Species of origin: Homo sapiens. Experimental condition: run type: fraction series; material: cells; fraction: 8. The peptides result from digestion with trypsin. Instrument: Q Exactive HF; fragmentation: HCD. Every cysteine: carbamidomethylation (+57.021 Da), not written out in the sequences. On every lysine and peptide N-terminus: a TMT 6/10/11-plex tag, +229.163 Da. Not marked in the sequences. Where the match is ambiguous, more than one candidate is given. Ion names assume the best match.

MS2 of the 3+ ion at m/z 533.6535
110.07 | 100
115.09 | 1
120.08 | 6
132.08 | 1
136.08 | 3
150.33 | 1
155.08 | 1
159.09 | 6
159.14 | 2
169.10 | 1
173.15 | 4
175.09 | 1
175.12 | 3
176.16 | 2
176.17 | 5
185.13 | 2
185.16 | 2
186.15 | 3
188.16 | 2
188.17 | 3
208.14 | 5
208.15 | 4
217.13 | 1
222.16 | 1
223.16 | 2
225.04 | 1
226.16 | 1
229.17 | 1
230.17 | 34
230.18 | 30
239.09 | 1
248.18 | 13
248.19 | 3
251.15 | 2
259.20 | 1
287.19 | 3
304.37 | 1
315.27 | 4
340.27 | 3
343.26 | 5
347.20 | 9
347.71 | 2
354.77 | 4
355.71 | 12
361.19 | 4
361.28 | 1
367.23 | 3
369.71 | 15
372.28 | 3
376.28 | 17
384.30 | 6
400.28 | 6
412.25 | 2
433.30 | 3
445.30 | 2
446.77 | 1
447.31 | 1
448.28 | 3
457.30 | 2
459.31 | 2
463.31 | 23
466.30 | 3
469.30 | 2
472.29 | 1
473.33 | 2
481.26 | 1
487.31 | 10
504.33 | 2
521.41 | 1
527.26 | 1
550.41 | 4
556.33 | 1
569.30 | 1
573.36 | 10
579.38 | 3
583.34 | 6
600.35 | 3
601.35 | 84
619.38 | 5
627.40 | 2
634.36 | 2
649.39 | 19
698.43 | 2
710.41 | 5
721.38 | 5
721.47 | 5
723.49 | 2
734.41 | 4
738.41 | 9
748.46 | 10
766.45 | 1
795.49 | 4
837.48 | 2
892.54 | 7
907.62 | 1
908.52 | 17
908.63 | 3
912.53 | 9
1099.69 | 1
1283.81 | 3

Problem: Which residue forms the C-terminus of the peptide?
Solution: K = lysine.

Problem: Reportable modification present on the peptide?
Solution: Negative.

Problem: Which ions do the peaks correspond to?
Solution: 376.28: y1 +K, 463.31: y2 +S, 649.39: y3 +W, 748.46: y4 +V, 287.19: b1 +G, 400.28: b2 +L, 487.31: b3 +S, 601.35: b4 +N, 738.41: b5 +H, 369.71: b5^2+, 445.30: y2-18, 223.16: y2-18^2+, 469.30: b3-18, 583.34: b4-18, 721.38: b5-17, 361.19: b5-17^2+, 259.20: a1, 372.28: a2, 459.31: a3, 573.36: a4, 710.41: a5, 251.15: int. HL, 110.07: immonium H, 159.09: immonium W, 230.17: intact tag

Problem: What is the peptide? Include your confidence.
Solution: GLSNHLVWSK 99%

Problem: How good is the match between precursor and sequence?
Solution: The calculated m/z comes out at 533.6521, for an error of +2.5 ppm.

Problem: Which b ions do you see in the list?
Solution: b1, b2, b3, b4 and b5.

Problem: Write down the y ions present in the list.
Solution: y1, y2, y3 and y4.